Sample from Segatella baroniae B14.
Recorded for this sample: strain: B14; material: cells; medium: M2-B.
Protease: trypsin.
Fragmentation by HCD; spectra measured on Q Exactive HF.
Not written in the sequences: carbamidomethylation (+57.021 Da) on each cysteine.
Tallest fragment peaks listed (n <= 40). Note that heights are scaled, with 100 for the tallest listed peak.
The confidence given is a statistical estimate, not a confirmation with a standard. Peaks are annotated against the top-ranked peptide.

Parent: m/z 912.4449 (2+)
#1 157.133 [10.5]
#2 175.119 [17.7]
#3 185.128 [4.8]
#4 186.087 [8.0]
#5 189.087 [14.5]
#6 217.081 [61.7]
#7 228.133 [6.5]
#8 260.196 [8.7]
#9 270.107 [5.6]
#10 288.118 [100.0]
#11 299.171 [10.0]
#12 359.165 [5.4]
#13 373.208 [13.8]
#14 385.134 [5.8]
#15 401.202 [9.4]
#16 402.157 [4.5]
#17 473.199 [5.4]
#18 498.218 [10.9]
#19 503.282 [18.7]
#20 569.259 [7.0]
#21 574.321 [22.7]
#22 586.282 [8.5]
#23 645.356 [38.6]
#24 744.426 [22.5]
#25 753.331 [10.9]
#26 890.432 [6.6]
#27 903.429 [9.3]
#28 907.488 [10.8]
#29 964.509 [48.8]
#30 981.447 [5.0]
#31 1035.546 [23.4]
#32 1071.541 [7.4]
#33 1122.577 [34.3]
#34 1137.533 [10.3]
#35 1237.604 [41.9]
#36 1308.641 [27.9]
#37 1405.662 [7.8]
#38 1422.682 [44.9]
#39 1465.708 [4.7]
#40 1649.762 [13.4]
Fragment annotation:
288.118 → b_3+
217.081 → b_2+
964.509 → y_9+
1422.682 → y_14+
1237.604 → y_12+
645.356 → y_6+
1122.577 → y_11+
1308.641 → y_13+
1035.546 → y_10+
574.321 → y_5+
744.426 → y_7+
503.282 → y_4+
189.087 → a_2+
373.208 → a_4+
498.218 → b_5-NH3+
907.488 → y_8+
157.133 → internal-AI-CO
299.171 → internal-AIN
401.202 → b_4+
903.429 → p-NH3++
260.196 → y_2+
586.282 → b_6+
186.087 → internal-NA
1405.662 → y_14-NH3+
569.259 → b_6-NH3+
228.133 → internal-IN
270.107 → b_3-H2O+
185.128 → internal-AI
Top hit: SEAINADSAGYVAANELK as its M+1 isotope
Chance of being right: 90%
Could also be: none
Mods: none
Molecular formula: C77H123N21O30
Explained intensity: 87%